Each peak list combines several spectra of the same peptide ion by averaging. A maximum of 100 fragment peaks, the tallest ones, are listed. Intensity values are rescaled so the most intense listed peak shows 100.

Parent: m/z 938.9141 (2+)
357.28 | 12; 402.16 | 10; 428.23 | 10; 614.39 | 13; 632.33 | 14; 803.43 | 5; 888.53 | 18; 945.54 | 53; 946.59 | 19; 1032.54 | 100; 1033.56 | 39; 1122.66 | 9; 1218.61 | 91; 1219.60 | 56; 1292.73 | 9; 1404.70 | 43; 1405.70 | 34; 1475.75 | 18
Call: SDGAAAWWSGGGAAAQEER - 90%
Modified residues: none | Formula: C79H113N25O29 | Calculated monoisotopic mass: 1875.8136 Da | Explained intensity: 92% | Cleavages seen: 7 of 18 | Order not shown by the fragments: S1-A5, G11-A14, A15-R19
Peak identities:
ion	m/z
b5	402.16
y5-H2O	614.39
y5	632.33
y9	888.53
y10	945.54
y10 13C	946.59
y11	1032.54
y11 13C	1033.56
y12	1218.61
y12 13C	1219.60
y13	1404.70
y13 13C	1405.70
y14	1475.75

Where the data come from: Biological source: Zea mays. The fragmentation method was HCD. Expect fragment mass errors of up to 0.5 m/z.